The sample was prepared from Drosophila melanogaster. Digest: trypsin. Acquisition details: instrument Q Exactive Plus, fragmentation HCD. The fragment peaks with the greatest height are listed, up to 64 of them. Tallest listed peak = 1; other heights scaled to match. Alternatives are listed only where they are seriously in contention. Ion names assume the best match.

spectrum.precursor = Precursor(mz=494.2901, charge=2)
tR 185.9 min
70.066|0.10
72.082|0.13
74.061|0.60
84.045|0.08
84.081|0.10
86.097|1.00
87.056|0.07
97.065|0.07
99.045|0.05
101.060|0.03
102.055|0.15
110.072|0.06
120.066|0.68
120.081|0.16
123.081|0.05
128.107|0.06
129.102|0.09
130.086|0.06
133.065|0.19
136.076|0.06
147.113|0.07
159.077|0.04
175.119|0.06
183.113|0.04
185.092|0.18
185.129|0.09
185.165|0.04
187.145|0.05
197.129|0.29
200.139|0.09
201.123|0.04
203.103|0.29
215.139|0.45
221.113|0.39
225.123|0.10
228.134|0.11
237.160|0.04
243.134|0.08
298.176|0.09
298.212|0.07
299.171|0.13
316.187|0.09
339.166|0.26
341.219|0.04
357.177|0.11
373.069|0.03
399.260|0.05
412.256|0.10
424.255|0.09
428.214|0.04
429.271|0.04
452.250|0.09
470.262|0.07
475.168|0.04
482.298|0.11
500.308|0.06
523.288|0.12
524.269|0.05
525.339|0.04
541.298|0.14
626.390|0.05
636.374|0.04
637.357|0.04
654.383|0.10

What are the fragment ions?
| m/z | ion |
|---|---|
| 120.066 | y1 +T |
| 221.113 | y2 +T |
| 243.134 | b2 +EI |
| 357.177 | b3 +N |
| 470.262 | b4 +I |
| 541.298 | b5 +A |
| 654.383 | b6 +L |
| 203.103 | y2-18 |
| 316.187 | y3-18 |
| 429.271 | y4-18 |
| 500.308 | y5-18 |
| 225.123 | b2-18 |
| 339.166 | b3-18 |
| 452.250 | b4-18 |
| 523.288 | b5-18 |
| 524.269 | b5-17 |
| 636.374 | b6-18 |
| 637.357 | b6-17 |
| 102.055 | a1 |
| 215.139 | a2 |
| 626.390 | a6 |
| 185.129 | int(IA) |
| 200.139 | int(IN-28) |
| 228.134 | int(IN) |
| 298.212 | int(IAL) |
| 299.171 | int(NIA) |
| 341.219 | int(INI) |
| 399.260 | int(ALLT) |
| 412.256 | int(INIA) |
| 74.061 | imm. T |
| 84.045 | imm. E-18 |
| 86.097 | imm. L/I |
| 87.056 | imm. N |

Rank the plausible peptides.
EINIALLTT
Assignment confidence: 99%

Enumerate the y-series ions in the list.
y1 and y2.

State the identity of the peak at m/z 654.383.
mz=654.383; ion=b6; description=the first 6 residues (EINIAL), charge 1+

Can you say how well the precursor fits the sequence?
Expected m/z 494.2897; deviation +0.8 ppm.

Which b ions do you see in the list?
b2, b3, b4, b5 and b6.